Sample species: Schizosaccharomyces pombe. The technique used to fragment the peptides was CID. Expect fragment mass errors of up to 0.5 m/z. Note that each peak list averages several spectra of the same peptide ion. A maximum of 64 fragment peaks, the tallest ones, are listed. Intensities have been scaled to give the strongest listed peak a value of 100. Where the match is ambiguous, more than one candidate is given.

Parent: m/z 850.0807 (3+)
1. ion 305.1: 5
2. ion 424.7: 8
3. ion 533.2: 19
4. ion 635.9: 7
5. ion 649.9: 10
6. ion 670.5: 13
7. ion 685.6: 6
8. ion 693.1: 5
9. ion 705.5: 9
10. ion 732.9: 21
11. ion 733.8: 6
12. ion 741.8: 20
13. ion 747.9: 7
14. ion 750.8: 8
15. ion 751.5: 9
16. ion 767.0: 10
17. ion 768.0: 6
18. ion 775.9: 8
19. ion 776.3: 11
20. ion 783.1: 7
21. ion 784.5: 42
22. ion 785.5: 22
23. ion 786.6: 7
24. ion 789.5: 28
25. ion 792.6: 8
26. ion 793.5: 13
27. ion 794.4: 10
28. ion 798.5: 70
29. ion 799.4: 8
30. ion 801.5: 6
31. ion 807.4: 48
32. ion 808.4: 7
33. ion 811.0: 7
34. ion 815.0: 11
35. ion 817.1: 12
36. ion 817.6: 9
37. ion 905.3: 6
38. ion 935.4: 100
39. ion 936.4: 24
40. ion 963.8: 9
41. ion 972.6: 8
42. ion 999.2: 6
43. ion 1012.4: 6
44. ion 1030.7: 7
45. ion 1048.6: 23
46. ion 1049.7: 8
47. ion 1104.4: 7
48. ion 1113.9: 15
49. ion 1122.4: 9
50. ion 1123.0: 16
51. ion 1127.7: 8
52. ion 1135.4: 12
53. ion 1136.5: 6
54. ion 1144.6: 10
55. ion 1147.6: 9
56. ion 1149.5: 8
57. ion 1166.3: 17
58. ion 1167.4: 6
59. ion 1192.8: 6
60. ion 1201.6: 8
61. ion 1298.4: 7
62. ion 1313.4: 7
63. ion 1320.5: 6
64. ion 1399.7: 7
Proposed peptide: YLNEYHSEVYTTLSPM[Oxidation]LSVSAK (confidence 0.99)
Mods: oxidation on M16
Elemental formula: C114H174N26O38S
Monoisotopic mass: 2547.2203 Da
Explained intensity: 48%
Source protein: Uncharacterized peptidase C22G7.01c (SPAC22G7.01c, Q09795)
Protein's organism: Schizosaccharomyces pombe
Ions assigned: 305.1 y(3) +SAK; 424.7 y(8)++; 935.4 y(9) +S; 1048.6 y(10) +L; 1149.5 y(11) +T; 1135.4 b(9); 1298.4 b(10) +Y; 649.9 b(10)++; 1399.7 b(11) +T; 750.8 b(12)++ +T; 807.4 b(13)++ +L; 1123.0 b(19)++; 1166.3 b(20)++ +S; 1201.6 b(21)++ +A; 747.9 y(14)-H2O++; 741.8 b(12)-H2O++; 798.5 b(13)-H2O++; 963.8 b(16)-H2O++; 936.4 y(9) M+1; 1049.7 y(10) M+1